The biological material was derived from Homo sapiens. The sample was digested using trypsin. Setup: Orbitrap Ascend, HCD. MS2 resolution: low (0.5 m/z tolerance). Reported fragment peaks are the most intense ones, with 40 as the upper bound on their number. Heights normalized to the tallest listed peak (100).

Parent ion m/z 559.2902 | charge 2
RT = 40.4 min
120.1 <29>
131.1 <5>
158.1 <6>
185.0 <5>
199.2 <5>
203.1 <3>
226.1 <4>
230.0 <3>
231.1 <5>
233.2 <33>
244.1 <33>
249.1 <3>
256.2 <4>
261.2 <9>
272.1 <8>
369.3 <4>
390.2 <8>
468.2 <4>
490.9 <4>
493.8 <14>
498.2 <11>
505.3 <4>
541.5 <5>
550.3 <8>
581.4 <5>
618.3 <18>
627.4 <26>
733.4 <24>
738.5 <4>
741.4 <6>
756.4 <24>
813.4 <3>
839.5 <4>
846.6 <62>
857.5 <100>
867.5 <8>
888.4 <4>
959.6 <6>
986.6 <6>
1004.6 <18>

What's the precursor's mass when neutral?
It comes to 1116.566 Da, via (m/z − 1.00728) × 2.

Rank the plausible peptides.
LFTEEELAR(+10.01)
Conf.: firm, 99%

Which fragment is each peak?
120.1 -> imm F | 185.0 -> y1 | 233.2 -> a2 | 256.2 -> y2 | 261.2 -> b2 | 369.3 -> y3 | 493.8 -> y8-H2O^2 | 498.2 -> y4 | 550.3 -> prec-H2O^2 | 627.4 -> y5 | 738.5 -> y6-H2O | 756.4 -> y6 | 839.5 -> y7-H2O | 857.5 -> y7 | 986.6 -> y8-H2O | 1004.6 -> y8

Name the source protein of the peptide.
Neudesin (NENF, Q9UMX5), residues 46 to 54.